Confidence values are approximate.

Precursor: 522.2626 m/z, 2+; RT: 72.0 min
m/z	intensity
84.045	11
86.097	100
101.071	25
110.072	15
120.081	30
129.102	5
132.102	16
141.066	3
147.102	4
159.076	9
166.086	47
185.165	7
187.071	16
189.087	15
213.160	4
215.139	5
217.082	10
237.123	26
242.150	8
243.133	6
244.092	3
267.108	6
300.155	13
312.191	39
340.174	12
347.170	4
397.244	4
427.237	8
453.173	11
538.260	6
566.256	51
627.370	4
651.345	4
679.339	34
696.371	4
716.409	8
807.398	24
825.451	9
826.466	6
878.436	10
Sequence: HEGEILQAF, probability 0.99
Mods: none
Calculated mass: 1042.5084 Da
Intensity explained: 76%
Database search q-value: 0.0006
From protein: tRNA (34-2'-O)-methyltransferase regulator WDR6 (WDR6, Q9NNW5)
Protein's organism: Homo sapiens
Ion assignments:
166.086  y1
237.123  y2
267.108  b2
453.173  b4
566.256  b5
679.339  b6
340.174  b6++
807.398  b7
878.436  b8
347.170  y3-H2O
538.260  a5
651.345  a6
159.076  EG-CO internal
187.071  EG internal
215.139  EI-CO internal
242.150  LQ internal
243.133  EI internal
300.155  GEI internal
84.045  Imm-E-H2O
86.097  Imm-L/I
101.071  Imm-Q
110.072  Imm-H
120.081  Imm-F

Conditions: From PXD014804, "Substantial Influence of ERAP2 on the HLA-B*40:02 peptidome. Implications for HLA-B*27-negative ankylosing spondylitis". The sample was taken from Homo sapiens. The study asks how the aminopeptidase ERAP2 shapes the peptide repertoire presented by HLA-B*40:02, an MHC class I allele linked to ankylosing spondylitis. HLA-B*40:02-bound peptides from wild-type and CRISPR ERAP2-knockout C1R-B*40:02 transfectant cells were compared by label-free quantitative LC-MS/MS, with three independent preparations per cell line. Data were acquired on peptides that had not been treated with a protease. The instrument in this experiment was Q Exactive; ions were fragmented by HCD.